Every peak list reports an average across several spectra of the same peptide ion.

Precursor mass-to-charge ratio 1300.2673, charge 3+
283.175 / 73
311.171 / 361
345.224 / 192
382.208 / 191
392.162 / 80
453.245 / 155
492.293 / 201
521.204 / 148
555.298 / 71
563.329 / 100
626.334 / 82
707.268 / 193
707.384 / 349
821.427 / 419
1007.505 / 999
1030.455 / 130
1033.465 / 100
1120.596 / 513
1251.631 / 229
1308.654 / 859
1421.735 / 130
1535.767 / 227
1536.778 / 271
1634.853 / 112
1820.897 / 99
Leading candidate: LMPNVAAFN(deam)SDNPAN(deam)PYMEGEVNLGMIWNGSAFVAR, probability 30% or LMPNVAAFN(deam)SDN(deam)PANPYMEGEVNLGMIWNGSAFVAR, probability 30% or LMPNVAAFNSDN(deam)PAN(deam)PYMEGEVNLGMIWNGSAFVAR, probability 25% or none of these, probability 15%
The fragments leave the site open.
Protein's organism: Escherichia coli
Peak labels under the best match: 311.171 -> PNV internal, 345.224 -> y3, 382.208 -> PNVA internal, 392.162 -> PYM internal, 453.245 -> PNVAA internal, 492.293 -> y4, 521.204 -> PYME internal, 555.298 -> b5, 563.329 -> y5, 626.334 -> b6, 707.268 -> PYMEGE internal, 707.384 -> y7, 821.427 -> y8, 1007.505 -> y9, 1120.596 -> y10, 1251.631 -> y11, 1308.654 -> y12, 1421.735 -> y13, 1535.767 -> y14, 1536.778 -> y14 M+1, 1634.853 -> y15, 1820.897 -> y17

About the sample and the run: The analysed material came from Escherichia coli. The method of fragmentation was HCD.